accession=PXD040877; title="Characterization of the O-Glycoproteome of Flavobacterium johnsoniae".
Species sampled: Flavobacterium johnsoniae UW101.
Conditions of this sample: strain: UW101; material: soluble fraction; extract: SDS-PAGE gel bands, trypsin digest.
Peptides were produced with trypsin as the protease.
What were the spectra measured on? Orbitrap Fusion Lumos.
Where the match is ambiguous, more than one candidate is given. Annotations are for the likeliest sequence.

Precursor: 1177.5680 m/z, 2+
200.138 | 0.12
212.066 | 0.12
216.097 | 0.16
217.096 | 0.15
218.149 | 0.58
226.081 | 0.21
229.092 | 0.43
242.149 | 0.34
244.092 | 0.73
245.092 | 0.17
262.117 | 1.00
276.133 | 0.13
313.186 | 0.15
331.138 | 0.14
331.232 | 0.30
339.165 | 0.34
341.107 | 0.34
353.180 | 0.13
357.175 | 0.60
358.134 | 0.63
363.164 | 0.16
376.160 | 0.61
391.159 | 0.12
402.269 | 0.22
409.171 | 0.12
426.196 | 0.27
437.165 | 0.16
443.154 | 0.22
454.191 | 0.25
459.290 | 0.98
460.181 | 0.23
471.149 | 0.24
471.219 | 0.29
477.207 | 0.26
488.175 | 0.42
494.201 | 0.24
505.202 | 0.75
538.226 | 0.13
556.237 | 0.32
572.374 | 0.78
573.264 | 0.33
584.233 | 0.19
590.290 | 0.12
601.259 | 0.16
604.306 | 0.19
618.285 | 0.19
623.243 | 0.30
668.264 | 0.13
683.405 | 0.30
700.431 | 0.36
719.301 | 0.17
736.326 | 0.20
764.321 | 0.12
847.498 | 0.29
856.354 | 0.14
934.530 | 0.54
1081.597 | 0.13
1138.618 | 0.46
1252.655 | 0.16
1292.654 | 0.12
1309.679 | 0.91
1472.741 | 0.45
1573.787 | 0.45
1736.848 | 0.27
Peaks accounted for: b2 (262.117), y5 (459.290), y13 (1309.679), y6 (572.374), b4 (505.202), int(NE) (244.092), int(NNE) (358.134), b3 (376.160), int(NEL) (357.175), y2 (218.149), y9 (934.530), y11 (1138.618), y14 (1472.741), y15 (1573.787), int(NN) (229.092), b4-NH3 (488.175), y7 (700.431), int(NEL-H2O) (339.165), int(QL) (242.149), y7-NH3 (683.405), y3 (331.232), int(NNEL) (471.219), y8 (847.498), y16 (1736.848), a4 (477.207), y4 (402.269), int(NE-H2O) (226.081), b5 (618.285), b2-NH3 (245.092), b5-NH3 (601.259), int(SFQ) (363.164), int(NE-CO) (216.097), y12 (1252.655), int(GAIA) (313.186), y10 (1081.597), int(FQ) (276.133), a5 (590.290), y13-NH3 (1292.654), b6-NH3 (764.321), y2-H2O (200.138)
Call: FNNELYTYGNGFSFQLGAIAK
Estimated confidence: 0.99
Intensity explained: 76%; Organism: Flavobacterium johnsoniae; Order not fixed by the main ion series: F1-N2, A20-K21